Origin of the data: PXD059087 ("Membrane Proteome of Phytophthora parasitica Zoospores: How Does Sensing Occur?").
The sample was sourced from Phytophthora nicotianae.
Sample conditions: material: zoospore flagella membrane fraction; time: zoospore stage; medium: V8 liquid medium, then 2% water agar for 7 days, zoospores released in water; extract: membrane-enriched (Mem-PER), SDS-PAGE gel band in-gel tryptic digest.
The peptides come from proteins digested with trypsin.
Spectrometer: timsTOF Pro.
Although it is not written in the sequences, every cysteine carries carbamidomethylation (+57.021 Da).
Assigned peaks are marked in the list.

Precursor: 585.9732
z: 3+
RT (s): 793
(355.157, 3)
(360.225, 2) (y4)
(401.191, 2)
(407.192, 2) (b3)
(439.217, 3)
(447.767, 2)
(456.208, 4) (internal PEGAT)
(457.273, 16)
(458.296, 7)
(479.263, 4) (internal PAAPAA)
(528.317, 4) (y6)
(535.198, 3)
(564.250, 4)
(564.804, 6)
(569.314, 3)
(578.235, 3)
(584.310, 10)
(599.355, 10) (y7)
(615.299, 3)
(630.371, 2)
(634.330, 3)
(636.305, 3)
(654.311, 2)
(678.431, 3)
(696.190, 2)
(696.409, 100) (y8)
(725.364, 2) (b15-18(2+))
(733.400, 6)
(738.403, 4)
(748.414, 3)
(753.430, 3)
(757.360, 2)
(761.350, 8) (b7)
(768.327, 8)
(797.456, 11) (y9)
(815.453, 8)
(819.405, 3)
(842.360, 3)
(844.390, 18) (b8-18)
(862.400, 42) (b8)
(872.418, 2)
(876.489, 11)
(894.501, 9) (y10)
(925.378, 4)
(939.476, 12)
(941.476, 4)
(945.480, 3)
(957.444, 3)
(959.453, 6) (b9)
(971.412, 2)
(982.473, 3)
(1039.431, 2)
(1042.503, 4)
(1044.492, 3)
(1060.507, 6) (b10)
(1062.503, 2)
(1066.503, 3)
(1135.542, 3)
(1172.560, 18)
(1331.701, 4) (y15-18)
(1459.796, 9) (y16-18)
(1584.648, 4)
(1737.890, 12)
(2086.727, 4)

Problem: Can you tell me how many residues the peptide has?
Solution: 18 residues long.

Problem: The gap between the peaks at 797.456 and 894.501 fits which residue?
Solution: The match is proline (P): gap 97.045, residue mass 97.053.

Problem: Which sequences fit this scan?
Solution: DYKPEGATPTPAAPAAAK
Confidence: 99%

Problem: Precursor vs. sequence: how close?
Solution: m/z calculated: 585.9686. Resulting error: +7.9 ppm.

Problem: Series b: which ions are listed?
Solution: b3, b7, b8, b9 and b10.